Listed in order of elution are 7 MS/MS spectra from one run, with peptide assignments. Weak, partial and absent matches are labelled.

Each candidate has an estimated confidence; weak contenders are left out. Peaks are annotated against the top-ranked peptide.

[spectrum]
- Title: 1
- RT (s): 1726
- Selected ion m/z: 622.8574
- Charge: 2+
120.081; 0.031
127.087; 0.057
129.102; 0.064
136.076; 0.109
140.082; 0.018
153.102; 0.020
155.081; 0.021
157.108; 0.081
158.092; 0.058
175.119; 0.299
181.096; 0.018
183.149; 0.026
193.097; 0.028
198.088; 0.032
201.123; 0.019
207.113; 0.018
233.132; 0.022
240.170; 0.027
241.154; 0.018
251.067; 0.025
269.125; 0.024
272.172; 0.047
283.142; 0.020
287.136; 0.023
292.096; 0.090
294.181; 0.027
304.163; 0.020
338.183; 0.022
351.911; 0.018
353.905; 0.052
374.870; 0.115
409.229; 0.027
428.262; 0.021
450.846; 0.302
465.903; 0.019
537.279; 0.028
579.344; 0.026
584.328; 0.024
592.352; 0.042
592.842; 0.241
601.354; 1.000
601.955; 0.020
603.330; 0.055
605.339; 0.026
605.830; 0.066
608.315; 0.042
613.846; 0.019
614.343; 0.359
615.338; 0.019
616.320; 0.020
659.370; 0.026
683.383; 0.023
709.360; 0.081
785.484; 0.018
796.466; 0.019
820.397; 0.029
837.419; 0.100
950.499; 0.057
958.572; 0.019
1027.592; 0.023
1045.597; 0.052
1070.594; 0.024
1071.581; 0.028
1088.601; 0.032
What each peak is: 175.12 (y1 +R), 304.16 (y2 +E), 409.23 (y6²⁺), 1088.60 (y9 +SAI), 428.26 (b4), 1070.59 (b9), 157.11 (y1-H2O), 158.09 (y1-NH3), 287.14 (y2-NH3), 1071.58 (y9-NH3), 683.38 (b6-NH3), 796.47 (b7-NH3), 613.85 (p-H2O²⁺), 614.34 (p-NH3²⁺)
Possible peptides: {"RSAITK[Carbamyl]LQER": 0.40, "something else": 0.60}

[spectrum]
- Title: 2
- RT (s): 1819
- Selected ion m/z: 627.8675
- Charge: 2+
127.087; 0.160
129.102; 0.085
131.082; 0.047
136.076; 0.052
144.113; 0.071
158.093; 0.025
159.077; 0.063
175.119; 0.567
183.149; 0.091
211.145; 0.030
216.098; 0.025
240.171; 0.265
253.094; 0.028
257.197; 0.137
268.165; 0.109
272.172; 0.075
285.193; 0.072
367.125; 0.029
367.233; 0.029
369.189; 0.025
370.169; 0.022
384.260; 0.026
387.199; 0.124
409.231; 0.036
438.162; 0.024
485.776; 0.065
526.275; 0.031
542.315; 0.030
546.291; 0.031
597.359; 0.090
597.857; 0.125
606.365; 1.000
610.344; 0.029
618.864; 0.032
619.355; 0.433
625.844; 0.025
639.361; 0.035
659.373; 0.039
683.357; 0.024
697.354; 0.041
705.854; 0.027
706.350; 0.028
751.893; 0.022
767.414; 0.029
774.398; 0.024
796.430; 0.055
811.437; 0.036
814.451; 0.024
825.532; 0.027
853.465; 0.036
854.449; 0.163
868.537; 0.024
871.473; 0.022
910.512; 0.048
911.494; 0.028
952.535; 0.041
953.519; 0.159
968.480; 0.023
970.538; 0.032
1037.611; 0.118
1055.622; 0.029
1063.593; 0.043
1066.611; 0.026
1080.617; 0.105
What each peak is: 175.12 (y1 +R), 387.20 (y3 +PD), 871.47 (y7), 970.54 (y8 +V), 485.78 (y8²⁺), 542.32 (y9²⁺ +I), 285.19 (b2 +K[Carbamyl]I), 384.26 (b3 +V), 868.54 (b7), 1080.62 (b9 +PD), 158.09 (y1-NH3), 369.19 (y3-H2O), 370.17 (y3-NH3), 526.28 (y4-NH3), 639.36 (y5-NH3), 767.41 (y6-NH3), 853.47 (y7-H2O), 854.45 (y7-NH3), 952.54 (y8-H2O), 953.52 (y8-NH3), 268.17 (b2-NH3), 367.23 (b3-NH3), 1063.59 (b9-NH3), 144.11 (a1), 257.20 (a2), 618.86 (p-H2O²⁺), 619.36 (p-NH3²⁺), 216.10 (int SQ)
Possible peptides: {"K[Carbamyl]IVSQIRPDR": 0.80, "[Carbamyl]-KIVSQIRPDR": 0.10}
Positional isomers that this scan does not fully resolve.
Species: Salpingoeca rosetta

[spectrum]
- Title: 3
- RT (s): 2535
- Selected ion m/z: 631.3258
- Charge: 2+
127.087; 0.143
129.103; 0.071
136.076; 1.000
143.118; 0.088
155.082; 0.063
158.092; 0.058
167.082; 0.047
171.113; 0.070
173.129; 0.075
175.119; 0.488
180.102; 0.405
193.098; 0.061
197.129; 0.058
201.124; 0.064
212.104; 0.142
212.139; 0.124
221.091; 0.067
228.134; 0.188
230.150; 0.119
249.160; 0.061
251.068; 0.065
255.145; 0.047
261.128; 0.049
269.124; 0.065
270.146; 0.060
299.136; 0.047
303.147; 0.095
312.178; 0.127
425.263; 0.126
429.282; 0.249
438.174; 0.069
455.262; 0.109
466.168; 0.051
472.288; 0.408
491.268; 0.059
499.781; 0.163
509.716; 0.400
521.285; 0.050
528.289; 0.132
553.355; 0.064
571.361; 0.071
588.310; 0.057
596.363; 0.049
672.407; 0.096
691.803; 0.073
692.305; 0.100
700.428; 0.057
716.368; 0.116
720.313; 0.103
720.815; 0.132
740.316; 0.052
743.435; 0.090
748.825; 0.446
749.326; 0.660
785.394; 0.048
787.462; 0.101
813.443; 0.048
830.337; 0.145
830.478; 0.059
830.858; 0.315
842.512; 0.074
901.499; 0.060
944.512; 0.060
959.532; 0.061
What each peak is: 175.12 (y1 +R), 312.18 (y2 +H), 425.26 (y3 +L), 553.36 (y4 +K), 700.43 (y5 +F), 787.46 (y6 +S), 901.50 (y7 +N), 499.78 (y8²⁺ +P), 528.29 (y9²⁺ +G), 158.09 (y1-NH3), 491.27 (y8-NH3²⁺), 269.12 (int GPN), 299.14 (int PNS), 136.08 (imm. Y)
Possible peptides: {"[Carbamyl]-YGPNSFKLHR": 0.50, "YGPNSFK[Carbamyl]LHR": 0.35, "something else": 0.15}
Positional isomers that this scan does not fully resolve.

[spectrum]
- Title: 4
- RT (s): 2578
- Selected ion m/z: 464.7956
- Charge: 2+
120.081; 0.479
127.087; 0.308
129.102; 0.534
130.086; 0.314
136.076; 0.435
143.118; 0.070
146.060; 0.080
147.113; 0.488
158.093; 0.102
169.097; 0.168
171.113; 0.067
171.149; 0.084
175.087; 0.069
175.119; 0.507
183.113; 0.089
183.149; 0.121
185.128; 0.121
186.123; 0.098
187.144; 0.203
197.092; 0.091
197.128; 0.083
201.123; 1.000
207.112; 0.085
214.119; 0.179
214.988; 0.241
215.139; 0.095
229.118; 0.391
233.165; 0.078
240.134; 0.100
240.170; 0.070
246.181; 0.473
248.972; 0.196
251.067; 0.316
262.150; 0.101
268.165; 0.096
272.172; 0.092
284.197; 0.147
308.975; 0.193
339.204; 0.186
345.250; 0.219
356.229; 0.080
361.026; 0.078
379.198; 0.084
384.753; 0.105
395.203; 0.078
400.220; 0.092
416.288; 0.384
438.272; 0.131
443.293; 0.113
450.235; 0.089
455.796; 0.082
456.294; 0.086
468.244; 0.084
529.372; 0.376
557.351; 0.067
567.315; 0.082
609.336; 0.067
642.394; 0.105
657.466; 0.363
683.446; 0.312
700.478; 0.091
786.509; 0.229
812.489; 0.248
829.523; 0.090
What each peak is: 147.11 (y1 +K), 246.18 (y2 +V), 345.25 (y3 +V), 416.29 (y4 +A), 529.37 (y5 +L), 700.48 (y6 +K[Carbamyl]), 829.52 (y7 +E), 229.12 (b2 +VE), 400.22 (b3 +K[Carbamyl]), 129.10 (y1-H2O), 130.09 (y1-NH3), 683.45 (y6-NH3), 812.49 (y7-NH3), 567.32 (b5-NH3), 201.12 (a2), 455.80 (p-H2O²⁺), 284.20 (int LAV), 356.23 (int K[Carbamyl]LA), 456.29 (p-H2O²⁺ isotope)
Possible peptides: {"VEK[Carbamyl]LAVVK": 0.90}
Formula: C42H77N11O12; Backbone bonds with an ion: 7 of 7

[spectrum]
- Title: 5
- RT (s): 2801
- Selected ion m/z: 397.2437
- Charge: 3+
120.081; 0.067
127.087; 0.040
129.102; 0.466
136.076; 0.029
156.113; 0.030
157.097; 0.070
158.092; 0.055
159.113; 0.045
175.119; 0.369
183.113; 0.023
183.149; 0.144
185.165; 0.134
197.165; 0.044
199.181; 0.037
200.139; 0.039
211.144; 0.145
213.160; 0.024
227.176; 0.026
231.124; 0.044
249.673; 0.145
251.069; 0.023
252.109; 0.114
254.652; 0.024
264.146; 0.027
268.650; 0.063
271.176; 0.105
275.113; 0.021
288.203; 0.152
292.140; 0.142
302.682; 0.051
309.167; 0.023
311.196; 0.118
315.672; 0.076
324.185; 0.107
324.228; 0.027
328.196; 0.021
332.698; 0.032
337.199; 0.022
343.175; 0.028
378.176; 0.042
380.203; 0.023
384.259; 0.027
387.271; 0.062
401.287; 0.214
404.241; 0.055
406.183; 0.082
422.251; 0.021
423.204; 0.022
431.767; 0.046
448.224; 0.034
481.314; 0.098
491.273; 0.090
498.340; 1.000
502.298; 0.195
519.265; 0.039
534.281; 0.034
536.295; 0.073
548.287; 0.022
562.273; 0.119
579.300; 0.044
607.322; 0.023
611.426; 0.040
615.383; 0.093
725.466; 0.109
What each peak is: 175.12 (y1 +R), 288.20 (y2 +L), 401.29 (y3 +L), 498.34 (y4 +P), 249.67 (y4²⁺), 611.43 (y5 +I), 725.47 (y6 +N), 431.77 (y7²⁺ +H), 157.10 (b2 +GV), 328.20 (b3 +K[Carbamyl]), 579.30 (b5 +HN), 158.09 (y1-NH3), 271.18 (y2-NH3), 384.26 (y3-NH3), 481.31 (y4-NH3), 562.27 (b5-NH3), 129.10 (a2), 183.15 (int IP-CO), 199.18 (int LL-CO), 211.14 (int IP), 227.18 (int LL), 252.11 (int HN), 309.17 (int K[Carbamyl]H), 324.23 (int IPL), 536.30 (int K[Carbamyl]HNI)
Possible peptides: {"GVK[Carbamyl]HNIPLLR": 0.85, "something else": 0.15}
Formula: C53H92N18O13; Backbone bonds with an ion: 8 of 9; Species: Salpingoeca rosetta

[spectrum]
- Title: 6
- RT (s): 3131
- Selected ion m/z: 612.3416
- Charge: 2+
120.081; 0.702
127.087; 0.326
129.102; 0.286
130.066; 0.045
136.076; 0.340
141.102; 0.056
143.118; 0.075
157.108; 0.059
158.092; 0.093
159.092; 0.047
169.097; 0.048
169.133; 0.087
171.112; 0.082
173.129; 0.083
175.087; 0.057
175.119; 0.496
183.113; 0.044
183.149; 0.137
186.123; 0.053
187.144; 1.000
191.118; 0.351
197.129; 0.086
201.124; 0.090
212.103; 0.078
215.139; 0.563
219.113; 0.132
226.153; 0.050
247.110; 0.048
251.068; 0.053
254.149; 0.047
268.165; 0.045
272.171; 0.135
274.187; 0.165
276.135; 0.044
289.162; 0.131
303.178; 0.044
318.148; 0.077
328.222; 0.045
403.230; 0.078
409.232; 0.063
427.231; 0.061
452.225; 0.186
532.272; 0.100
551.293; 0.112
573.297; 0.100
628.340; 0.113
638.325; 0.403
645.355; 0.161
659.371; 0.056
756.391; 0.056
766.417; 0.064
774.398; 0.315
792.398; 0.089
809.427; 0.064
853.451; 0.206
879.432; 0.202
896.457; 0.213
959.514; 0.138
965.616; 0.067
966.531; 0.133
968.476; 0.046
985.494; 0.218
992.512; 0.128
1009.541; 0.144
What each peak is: 175.12 (y1 +R), 289.16 (y3 +GG), 452.23 (y4 +Y), 551.29 (y5 +V), 638.33 (y6 +S), 809.43 (y7 +K[Carbamyl]), 896.46 (y8 +S), 1009.54 (y9 +L), 215.14 (b2 +TL), 328.22 (b3 +L), 157.11 (y1-H2O), 158.09 (y1-NH3), 792.40 (y7-NH3), 879.43 (y8-NH3), 992.51 (y9-NH3), 197.13 (b2-H2O), 187.14 (a2), 173.13 (int LS-CO), 183.11 (int LS-H2O), 201.12 (int LS), 136.08 (imm. Y)
Possible peptides: {"TLLSK[Carbamyl]SVYGGR": 0.90}
Formula: C53H90N16O17; Backbone bonds with an ion: 8 of 10; Species: Salpingoeca rosetta

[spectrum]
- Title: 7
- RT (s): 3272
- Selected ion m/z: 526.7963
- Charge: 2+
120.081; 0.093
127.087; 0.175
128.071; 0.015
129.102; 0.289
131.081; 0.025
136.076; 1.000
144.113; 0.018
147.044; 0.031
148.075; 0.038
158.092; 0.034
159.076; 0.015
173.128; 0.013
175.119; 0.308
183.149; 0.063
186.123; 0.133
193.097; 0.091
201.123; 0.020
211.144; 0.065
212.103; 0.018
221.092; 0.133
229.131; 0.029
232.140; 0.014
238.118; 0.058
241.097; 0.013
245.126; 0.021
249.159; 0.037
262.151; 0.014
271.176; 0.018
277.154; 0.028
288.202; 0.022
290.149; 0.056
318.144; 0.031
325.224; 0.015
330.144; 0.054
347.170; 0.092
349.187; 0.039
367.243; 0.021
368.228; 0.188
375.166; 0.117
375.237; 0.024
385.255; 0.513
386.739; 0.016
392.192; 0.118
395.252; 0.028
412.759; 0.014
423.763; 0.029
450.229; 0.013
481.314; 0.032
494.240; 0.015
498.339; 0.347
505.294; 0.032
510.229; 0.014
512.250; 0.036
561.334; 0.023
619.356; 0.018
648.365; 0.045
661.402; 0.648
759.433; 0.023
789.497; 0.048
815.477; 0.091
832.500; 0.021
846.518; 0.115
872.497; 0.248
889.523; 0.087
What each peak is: 175.12 (y1 +R), 288.20 (y2 +I), 385.26 (y3 +P), 498.34 (y4 +L), 661.40 (y5 +Y), 832.50 (y6 +K[Carbamyl]), 889.52 (y7 +G), 221.09 (b2 +YG), 392.19 (b3 +K[Carbamyl]), 158.09 (y1-NH3), 271.18 (y2-NH3), 367.24 (y3-H2O), 368.23 (y3-NH3), 481.31 (y4-NH3), 815.48 (y6-NH3), 872.50 (y7-NH3), 375.17 (b3-NH3), 193.10 (a2), 183.15 (int LP-CO), 211.14 (int LP), 229.13 (int GK[Carbamyl]), 249.16 (int YL-CO), 277.15 (int YL), 136.08 (imm. Y)
Possible peptides: {"YGK[Carbamyl]YLPIR": 0.85, "something else": 0.15}
Formula: C50H77N13O12; Backbone bonds with an ion: 7 of 7; Species: Echinicola pacifica

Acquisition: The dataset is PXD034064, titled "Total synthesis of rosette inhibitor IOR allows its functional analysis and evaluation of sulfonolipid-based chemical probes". The sample was digested using trypsin.